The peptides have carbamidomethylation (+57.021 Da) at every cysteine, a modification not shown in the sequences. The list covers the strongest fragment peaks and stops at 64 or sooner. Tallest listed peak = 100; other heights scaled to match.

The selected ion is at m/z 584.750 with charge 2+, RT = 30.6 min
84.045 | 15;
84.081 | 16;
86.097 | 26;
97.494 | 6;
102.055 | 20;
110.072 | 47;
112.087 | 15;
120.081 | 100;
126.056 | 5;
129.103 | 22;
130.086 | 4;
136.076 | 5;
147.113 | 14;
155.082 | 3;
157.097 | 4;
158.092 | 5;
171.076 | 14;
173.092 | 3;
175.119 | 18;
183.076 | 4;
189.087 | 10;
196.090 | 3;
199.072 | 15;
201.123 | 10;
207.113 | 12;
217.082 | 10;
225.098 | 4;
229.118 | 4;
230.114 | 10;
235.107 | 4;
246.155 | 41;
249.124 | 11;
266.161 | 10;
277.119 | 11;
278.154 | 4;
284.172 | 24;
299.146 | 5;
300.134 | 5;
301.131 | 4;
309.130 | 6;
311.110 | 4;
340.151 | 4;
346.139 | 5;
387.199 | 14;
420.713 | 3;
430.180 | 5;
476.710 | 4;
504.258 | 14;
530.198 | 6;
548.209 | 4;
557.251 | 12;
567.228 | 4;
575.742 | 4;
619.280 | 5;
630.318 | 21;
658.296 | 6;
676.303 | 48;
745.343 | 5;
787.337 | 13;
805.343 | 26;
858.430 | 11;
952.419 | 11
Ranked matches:
#1 ESFEGDGYHK (firm, 99%)
Backbone bonds with an ion: 7 of 9
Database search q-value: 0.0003
Fragment annotation: imm. E-H2O at 84.045, imm. K-NH3 at 84.081, a1 at 102.055, imm. H at 110.072, imm. F at 120.081, y1-H2O at 129.103, y1-NH3 at 130.086, imm. Y at 136.076, y1 at 147.113, a2 at 189.087, b2-H2O at 199.072, internal-SF-CO at 207.113, b2 at 217.082, internal-SF at 235.107, internal-FE-CO at 249.124, y2-H2O at 266.161, internal-FE at 277.119, y2 at 284.172, internal-YH at 301.131, b3-H2O at 346.139, y8²⁺ at 476.710, y4 at 504.258, precursor-H2O²⁺ at 575.742, y5 at 619.280, y6-H2O at 658.296, y6 at 676.303, y7-H2O at 787.337, y7 at 805.343, y8 at 952.419

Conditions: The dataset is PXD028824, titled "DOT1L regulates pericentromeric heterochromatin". Sample: Mus musculus. Experimental condition: material: embryonic stem cells. Proteolytic enzyme: trypsin. Mass spectrometer: Q Exactive Plus.